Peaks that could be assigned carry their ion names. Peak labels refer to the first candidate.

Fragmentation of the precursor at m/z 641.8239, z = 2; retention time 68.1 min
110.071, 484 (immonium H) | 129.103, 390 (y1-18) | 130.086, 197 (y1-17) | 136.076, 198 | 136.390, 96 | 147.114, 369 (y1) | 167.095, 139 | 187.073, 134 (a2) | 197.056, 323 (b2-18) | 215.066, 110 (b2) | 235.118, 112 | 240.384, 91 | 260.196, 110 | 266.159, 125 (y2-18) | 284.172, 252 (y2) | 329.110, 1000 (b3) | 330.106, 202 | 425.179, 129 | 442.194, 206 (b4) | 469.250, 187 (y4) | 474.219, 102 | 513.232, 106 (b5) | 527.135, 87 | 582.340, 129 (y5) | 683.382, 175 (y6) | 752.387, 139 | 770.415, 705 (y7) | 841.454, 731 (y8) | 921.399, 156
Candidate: [Acetyl]-DGNLASTLGQHK (probable)
Mods: acetylation on the N-terminus | Elemental formula: C53H87N17O20 | Calculated monoisotopic mass: 1281.6313 Da | Explained intensity: 78% | Observed mass: 1281.633 Da

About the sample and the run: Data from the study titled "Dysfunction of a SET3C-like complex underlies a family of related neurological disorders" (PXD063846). Sample from Mus musculus. Sample details: strain: Flp-In T-REx 293; material: cells; genotype: TBLR1 knockout; treatment: bait: wild-type TBLR1-mCherry. The protease here was trypsin. Method used for fragmentation: HCD.